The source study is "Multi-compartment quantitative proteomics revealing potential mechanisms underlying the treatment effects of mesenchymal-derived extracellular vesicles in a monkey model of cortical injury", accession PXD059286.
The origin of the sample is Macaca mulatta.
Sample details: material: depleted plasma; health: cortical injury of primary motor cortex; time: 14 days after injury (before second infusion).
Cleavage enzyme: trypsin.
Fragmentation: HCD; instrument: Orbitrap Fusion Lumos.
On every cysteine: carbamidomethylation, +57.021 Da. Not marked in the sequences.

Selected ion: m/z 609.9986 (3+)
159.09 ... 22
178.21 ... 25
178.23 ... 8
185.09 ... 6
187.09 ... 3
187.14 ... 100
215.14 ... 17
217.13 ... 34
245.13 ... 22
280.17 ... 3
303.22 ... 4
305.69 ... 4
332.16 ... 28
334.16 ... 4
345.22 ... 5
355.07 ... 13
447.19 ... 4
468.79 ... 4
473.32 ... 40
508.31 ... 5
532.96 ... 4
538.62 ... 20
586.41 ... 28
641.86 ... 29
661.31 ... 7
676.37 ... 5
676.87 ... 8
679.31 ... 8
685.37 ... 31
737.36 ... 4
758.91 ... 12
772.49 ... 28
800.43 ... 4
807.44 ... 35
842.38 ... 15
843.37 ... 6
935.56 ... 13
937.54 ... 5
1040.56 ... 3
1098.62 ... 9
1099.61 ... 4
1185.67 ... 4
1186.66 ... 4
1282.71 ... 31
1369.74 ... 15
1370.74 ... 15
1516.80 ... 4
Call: TLPFSPSYYWIGIRK 99%
Formula: C90H130N20O21; Calculated monoisotopic mass: 1826.9719 Da; Measured neutral mass: 1826.974 Da
Ion assignments:
303.22	y2 +RK
473.32	y4 +GI
586.41	y5 +I
772.49	y6 +W
935.56	y7 +Y
1098.62	y8 +Y
1282.71	y10 +PS
641.86	y10^2+
1369.74	y11 +S
685.37	y11^2+
1516.80	y12 +F
758.91	y12^2+
807.44	y13^2+ +P
538.62	y13^3+
215.14	b2 +TL
676.37	y11-H2O^2+
187.14	a2
185.09	internal SP
217.13	internal PF-CO
245.13	internal PF
332.16	internal PFS
159.09	immonium W
676.87	y11-H2O^2+ 13C
1370.74	y11 13C